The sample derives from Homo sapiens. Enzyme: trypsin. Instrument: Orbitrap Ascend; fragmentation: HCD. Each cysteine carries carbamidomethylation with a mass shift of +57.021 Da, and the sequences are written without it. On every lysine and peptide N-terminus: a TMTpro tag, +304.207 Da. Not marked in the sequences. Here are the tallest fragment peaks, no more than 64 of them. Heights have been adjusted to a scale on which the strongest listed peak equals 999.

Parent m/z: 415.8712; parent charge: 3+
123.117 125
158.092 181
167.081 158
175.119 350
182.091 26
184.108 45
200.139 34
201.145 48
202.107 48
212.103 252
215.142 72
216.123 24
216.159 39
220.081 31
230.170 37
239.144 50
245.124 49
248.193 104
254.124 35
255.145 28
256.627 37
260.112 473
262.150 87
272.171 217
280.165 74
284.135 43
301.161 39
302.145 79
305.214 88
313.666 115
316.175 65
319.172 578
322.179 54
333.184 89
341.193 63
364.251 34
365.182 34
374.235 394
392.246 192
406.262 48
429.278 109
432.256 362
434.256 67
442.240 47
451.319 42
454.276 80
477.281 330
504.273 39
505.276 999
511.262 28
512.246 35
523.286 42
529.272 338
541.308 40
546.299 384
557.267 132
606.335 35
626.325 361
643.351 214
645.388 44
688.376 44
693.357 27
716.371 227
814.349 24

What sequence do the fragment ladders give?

Neutral precursor mass: 1244.592 Da, from m/z 415.8712 at charge 3+.

y series read C-terminus first; origin at water plus a proton (19.018):
y1 175.119: +156.101 = R
y2 262.150: +87.031 = S
y3 319.172: +57.022 = G
y4 432.256: +113.084 = L/I
y5 546.299: +114.043 = N
y6 643.351: +97.052 = P
MH+ - last y ion: 602.25 = an unread stretch

These singly charged ions give only part of the sequence: (602.25 Da)PNLGSR. L is written for L/I.

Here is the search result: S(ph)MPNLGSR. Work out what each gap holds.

602.25 Da is (tmtpro)-S(ph)M, whose residues add up to 602.246.
The peptide's calculated mass is 1244.591 Da.

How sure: very strong
Annotation: b2-H3PO4 = 505.276 | y3 = 319.172 | y5 = 546.299 | y4 = 432.256 | y6-NH3 = 626.325 | y1 = 175.119 | y5-NH3 = 529.272 | internal PN = 212.103 | b4-H3PO4 = 716.371 | y6 = 643.351 | y1-NH3 = 158.092 | y6-NH3++ = 313.666 | whole tag = 305.214 | y2 = 262.150 | y3-NH3 = 302.145 | y6++ = 322.179 | y2-NH3 = 245.124 | internal PN-CO = 184.108 | y3-H2O = 301.161 | b4 = 814.349